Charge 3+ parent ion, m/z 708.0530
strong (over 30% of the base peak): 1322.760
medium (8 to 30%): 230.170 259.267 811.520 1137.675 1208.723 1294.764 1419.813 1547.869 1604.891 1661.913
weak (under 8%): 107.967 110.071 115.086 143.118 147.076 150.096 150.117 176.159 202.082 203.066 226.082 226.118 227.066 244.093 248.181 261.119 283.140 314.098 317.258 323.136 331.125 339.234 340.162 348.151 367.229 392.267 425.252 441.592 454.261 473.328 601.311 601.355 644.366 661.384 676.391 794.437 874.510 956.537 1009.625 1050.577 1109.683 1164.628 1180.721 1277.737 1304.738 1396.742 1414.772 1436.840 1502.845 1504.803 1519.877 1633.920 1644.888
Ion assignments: 147.076 is y1; 261.119 is y2; 348.151 is y3; 367.229 is b1; 454.261 is b2; 811.520 is b3; 1009.625 is b5; 1137.675 is b6; 1208.723 is b7; 1322.760 is b8; 1419.813 is b9; 1547.869 is b10; 1604.891 is b11; 1661.913 is b12; 244.093 is y2-NH3; 331.125 is y3-NH3; 1304.738 is b8-H2O; 794.437 is b11-NH3(2+); 1644.888 is b12-NH3; 339.234 is a1; 1109.683 is a6; 1180.721 is a7; 1294.764 is a8; 1519.877 is a10; 1633.920 is a12; 202.082 is int. SN; 226.118 is int. PQ; 283.140 is int. ANP; 340.162 is int. NPQ; 110.071 is H immonium; 230.170 is intact tag
Suggested sequence: (+229.16)-HSK(+229.16)PTQANPQGGISNQ
Chance of being right: 99%
PTMs: a TMT 6/10/11-plex tag on the N-terminus and a TMT 6/10/11-plex tag on K3; Monoisotopic mass: 2121.1333 Da; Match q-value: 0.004; Measured neutral mass: 2121.137 Da; Specificity: one end was not made by the enzyme; Residues the ladder does not order: P4-T5

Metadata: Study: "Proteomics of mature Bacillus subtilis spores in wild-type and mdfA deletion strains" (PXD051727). The material is from Bacillus subtilis PY79. Enzyme used for proteolysis: trypsin. MS used: Orbitrap Fusion.